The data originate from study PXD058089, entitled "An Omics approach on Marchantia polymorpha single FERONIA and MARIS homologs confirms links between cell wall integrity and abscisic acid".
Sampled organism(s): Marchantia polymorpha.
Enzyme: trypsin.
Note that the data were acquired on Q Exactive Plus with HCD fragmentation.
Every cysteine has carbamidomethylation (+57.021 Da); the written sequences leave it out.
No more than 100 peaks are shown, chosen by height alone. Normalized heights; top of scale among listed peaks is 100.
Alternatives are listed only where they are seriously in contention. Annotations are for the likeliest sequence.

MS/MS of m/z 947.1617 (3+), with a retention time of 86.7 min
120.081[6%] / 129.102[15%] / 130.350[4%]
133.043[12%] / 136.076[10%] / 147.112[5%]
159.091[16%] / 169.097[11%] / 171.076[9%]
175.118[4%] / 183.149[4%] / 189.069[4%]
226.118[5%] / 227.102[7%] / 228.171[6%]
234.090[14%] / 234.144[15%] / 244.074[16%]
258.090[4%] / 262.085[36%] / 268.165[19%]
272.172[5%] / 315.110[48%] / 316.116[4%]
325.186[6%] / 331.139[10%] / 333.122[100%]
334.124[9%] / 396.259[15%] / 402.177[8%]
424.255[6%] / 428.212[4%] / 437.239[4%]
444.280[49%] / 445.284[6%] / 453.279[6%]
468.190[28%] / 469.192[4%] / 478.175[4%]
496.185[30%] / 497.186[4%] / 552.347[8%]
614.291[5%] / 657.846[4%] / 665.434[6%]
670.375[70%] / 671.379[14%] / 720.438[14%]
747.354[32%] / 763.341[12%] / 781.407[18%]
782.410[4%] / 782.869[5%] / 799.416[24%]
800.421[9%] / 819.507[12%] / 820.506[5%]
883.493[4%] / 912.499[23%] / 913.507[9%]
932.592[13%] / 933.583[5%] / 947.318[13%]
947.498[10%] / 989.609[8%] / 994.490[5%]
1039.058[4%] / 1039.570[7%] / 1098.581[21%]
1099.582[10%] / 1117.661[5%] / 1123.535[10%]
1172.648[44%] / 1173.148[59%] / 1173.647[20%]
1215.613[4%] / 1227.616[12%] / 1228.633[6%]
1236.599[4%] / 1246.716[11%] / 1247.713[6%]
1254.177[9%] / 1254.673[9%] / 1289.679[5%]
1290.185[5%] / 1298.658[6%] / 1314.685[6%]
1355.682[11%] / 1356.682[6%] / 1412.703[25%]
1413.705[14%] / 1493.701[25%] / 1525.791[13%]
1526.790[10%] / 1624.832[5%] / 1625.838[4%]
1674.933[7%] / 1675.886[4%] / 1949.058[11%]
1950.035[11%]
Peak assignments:
y1 +K	147.112
y2 +S	234.144
y4 +PI	444.280
y6 +PE	670.375
y7 +E	799.416
y8 +L	912.499
y9 +W	1098.581
y10 +E	1227.616
y11 +A	1298.658
y12 +G	1355.682
y13 +G	1412.703
y14 +L	1525.791
y19++	1039.058
y22++ +PAV	1172.648
y23++ +Y	1254.177
b2 +CT	262.085
b3 +A	333.122
b4 +Y	496.185
b7 +PAV	763.341
b11	1215.613
b12 +V	1314.685
b12++	657.846
y1-H2O	129.102
y7-H2O	781.407
b2-H2O	244.074
b3-H2O	315.110
b4-H2O	478.175
a1	133.043
a2	234.090
a4	468.190
internal-PA	169.097
internal-PQ	226.118
internal-EP	227.102
internal-VK	228.171
internal-PAV	268.165
internal-PQV	325.186
internal-PAVK	396.259
internal-PQVV	424.255
internal-PEPI	437.239
internal-VKPQ	453.279
imm(Y)	136.076
imm(W)	159.091
b3-H2O isotope	316.116
b3 isotope	334.124
y4 isotope	445.284
a4 isotope	469.192
b4 isotope	497.186
y6 isotope	671.379
y7-H2O isotope	782.410
y7 isotope	800.421
y8 isotope	913.507
y9 isotope	1099.582
y22++ isotope	1173.148
y22++ 2nd isotope	1173.647
y23++ isotope	1254.673
y12 isotope	1356.682
y13 isotope	1413.705
y14 isotope	1526.790
Rank 1: CTAYPAVKPQVVLGGAEWLEPEPISK
Certainty: 99%
Alternatives: n/a
Chemical formula: C130H203N31O38S; Calculated monoisotopic mass: 2838.4626 Da; Mass error: +0.2 ppm; Share of listed intensity explained: 75%; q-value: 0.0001; Protein: DJ-1/PfpI domain-containing protein (AXG93_115s1600, A0A176W651); Precursor neutral mass: 2838.463 Da; Order not shown by the fragments: C1-T2, P5-V7, K8-V11, P21-E22, P23-I24
Probable second peptide in the scan: SGWAPCIEFDTQGAVTR (2+, m/z 947.94): y1 175.118, b3 331.139, b4 402.177, y9 994.490, y10 1123.535, y13 1493.701